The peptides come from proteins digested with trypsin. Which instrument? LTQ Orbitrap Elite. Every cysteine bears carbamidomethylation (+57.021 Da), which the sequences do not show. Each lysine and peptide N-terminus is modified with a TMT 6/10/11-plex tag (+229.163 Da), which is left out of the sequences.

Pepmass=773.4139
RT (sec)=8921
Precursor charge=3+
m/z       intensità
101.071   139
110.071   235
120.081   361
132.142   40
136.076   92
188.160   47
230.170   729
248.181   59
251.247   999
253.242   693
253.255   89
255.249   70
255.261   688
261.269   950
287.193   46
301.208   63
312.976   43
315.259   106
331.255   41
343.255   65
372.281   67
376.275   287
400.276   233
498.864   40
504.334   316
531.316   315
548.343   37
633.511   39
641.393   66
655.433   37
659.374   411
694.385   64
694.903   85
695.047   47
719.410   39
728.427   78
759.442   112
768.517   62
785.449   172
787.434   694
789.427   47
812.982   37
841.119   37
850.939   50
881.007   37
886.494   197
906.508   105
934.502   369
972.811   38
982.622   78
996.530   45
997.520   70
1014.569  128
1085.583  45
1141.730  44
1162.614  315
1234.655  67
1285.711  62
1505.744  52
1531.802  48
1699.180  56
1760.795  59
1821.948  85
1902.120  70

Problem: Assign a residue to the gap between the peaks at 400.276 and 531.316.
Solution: Between the peaks lies a gap of 131.040, matching methionine (M), for which the residue mass is 131.040.

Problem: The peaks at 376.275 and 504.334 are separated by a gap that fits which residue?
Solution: Here the gap is 128.059, a match for glutamine (Q) with its residue mass of 128.059.

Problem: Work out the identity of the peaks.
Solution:
* 376.28 = y1+ +K
* 504.33 = y2+ +Q
* 641.39 = y3+ +H
* 728.43 = y4+ +S
* 785.45 = y5+ +G
* 886.49 = y6+ +T
* 1085.58 = y8+ +AQ
* 1531.80 = y12+
* 287.19 = b1+ +G
* 400.28 = b2+ +L
* 531.32 = b3+ +M
* 659.37 = b4+ +Q
* 787.43 = b5+ +Q
* 934.50 = b6+ +F
* 1162.61 = b8+ +ID
* 997.52 = y7-NH3+
* 372.28 = a2+
* 759.44 = a5+
* 906.51 = a6+
* 101.07 = Imm-Q
* 110.07 = Imm-H
* 120.08 = Imm-F
* 230.17 = intact tag

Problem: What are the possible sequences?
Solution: {"GLMQQFIDAAQTGSHQK": "confident"}

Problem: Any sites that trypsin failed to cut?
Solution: Zero.

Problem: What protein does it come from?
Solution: carbonyl reductase (NADPH) (MGAL_10B076984, A0A8B6HLT3), residues 365 to 381; it is shared, with other genes numbering 1.

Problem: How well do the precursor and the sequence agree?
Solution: The expected m/z is 773.4158, making the error -2.4 ppm.

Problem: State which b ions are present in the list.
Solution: b1, b2, b3, b4, b5, b6 and b8.